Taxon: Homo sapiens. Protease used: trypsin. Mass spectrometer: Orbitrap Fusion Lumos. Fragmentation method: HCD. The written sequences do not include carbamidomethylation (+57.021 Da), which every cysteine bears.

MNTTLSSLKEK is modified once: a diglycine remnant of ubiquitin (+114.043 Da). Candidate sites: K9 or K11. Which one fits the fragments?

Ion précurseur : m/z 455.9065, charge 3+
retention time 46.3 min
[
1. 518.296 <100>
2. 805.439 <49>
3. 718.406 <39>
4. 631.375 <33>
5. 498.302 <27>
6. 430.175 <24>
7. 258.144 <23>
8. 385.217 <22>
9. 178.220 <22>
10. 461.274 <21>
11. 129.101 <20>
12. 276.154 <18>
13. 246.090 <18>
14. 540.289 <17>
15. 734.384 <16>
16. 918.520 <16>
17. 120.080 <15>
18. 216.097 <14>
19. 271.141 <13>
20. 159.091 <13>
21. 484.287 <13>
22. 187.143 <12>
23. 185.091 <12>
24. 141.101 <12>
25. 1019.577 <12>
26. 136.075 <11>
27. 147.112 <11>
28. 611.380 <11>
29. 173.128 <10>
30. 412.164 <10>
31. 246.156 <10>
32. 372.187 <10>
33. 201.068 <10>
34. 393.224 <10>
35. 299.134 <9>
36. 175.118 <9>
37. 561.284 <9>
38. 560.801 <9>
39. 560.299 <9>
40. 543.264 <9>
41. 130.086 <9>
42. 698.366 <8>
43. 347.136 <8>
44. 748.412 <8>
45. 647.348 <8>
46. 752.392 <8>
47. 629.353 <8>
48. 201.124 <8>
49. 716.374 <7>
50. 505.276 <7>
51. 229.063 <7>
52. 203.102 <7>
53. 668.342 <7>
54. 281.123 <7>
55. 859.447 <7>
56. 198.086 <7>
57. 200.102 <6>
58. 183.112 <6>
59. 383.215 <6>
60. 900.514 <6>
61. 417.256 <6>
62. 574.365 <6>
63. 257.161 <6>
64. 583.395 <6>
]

The modification is assigned to K9: MNTTLSSLK(gg)EK. The site that agrees with y1 at 147.112 and y2 at 276.154 is K9 and not K11.

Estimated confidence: very strong, 99%
Identified fragments: y1-H2O = 129.101 | y1-NH3 = 130.086 | y1 = 147.112 | LS-CO internal = 173.128 | LS-H2O internal = 183.112 | TT-H2O internal = 185.091 | NT-H2O internal = 198.086 | LS internal = 201.124 | TT internal = 203.102 | NT internal = 216.097 | b2-NH3 = 229.063 | b2 = 246.090 | y2-H2O = 258.144 | y2 = 276.154 | b3 = 347.136 | K(gg)E internal = 372.187 | b4-H2O = 430.175 | y3 = 518.296 | b5-H2O = 543.264 | y4 = 631.375 | y5 = 718.406 | y6 = 805.439 | y7-H2O = 900.514 | y7 = 918.520 | y8 = 1019.577